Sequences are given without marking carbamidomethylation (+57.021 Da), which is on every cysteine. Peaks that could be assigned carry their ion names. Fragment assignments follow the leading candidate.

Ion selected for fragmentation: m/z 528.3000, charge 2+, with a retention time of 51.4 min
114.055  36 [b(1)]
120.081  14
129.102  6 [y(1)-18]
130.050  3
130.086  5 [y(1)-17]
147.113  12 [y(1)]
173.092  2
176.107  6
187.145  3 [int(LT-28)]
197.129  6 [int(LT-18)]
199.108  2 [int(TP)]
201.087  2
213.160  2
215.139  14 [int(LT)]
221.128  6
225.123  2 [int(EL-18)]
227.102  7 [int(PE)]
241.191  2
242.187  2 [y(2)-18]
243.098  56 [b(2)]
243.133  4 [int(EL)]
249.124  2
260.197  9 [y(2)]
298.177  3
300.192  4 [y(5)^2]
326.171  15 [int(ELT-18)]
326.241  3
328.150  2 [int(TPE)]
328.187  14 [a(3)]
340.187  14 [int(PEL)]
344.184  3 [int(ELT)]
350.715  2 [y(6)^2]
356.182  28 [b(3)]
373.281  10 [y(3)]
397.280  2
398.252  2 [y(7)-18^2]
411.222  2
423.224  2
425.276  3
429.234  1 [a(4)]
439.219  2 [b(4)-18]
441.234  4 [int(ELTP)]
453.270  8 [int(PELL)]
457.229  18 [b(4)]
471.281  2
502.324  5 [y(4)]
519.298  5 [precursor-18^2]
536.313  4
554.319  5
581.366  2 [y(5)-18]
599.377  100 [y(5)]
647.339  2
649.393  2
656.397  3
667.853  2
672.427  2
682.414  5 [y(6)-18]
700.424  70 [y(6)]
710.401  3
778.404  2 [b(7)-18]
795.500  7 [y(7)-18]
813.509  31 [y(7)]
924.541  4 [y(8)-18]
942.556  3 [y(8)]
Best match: (ac)-AELTPELLK (prob. 0.90)
Theoretical neutral mass: 1054.5910 Da
Error: -5.3 ppm
Explained intensity: 87%
Measured neutral mass: 1054.585 Da

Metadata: In terms of species, the sample is from Homo sapiens. Protein cleavage by trypsin. How were the ions fragmented? By HCD.